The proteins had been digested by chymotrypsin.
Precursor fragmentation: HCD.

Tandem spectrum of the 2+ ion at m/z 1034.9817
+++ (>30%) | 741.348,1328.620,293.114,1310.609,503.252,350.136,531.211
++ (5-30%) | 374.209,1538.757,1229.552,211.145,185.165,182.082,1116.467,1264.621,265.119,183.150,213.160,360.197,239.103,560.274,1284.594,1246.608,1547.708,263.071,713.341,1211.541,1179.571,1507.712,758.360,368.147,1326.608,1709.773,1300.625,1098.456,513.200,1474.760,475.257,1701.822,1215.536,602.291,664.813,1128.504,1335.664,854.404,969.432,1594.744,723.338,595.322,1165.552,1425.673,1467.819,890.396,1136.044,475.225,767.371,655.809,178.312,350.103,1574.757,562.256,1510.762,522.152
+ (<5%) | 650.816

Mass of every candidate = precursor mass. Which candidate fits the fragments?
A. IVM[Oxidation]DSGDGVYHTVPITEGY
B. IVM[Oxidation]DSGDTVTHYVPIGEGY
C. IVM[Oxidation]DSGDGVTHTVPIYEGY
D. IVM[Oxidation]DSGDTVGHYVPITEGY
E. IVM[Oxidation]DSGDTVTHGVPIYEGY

Option C. Looking at matched b and y ions, we get 14 for A, 12 for B, 23 for C, 13 for D and 20 for E.

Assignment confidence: 0.99
Ions assigned:
- y1, 182.082
- int. PI-CO, 183.150
- a2, 185.165
- int. PI, 211.145
- b2, 213.160
- y2, 239.103
- int. M[Oxidation]D, 263.071
- int. YE-CO, 265.119
- int. YE, 293.114
- int. M[Oxidation]DS, 350.103
- y3-H2O, 350.136
- b3, 360.197
- y3, 368.147
- int. PIY, 374.209
- b4, 475.225
- int. PIYE, 503.252
- y4-H2O, 513.200
- y4, 531.211
- int. PIYEG, 560.274
- b5, 562.256
- b13-H2O(2+), 655.809
- b13(2+), 664.813
- b14(2+), 713.341
- y6-H2O, 723.338
- y6, 741.348
- b9, 890.396
- y18-H2O(2+), 969.432
- b11, 1128.504
- b12-CH4SO, 1165.552
- y10, 1179.571
- b12-H2O, 1211.541
- b12, 1229.552
- b13-CH4SO, 1264.621
- a13, 1300.625
- b13-H2O, 1310.609
- b13, 1328.620
- y12, 1335.664
- b14, 1425.673
- b15-CH4SO, 1474.760
- y14, 1507.712
- a15, 1510.762
- b15, 1538.757
- y15, 1594.744
- b16, 1701.822
- y16, 1709.773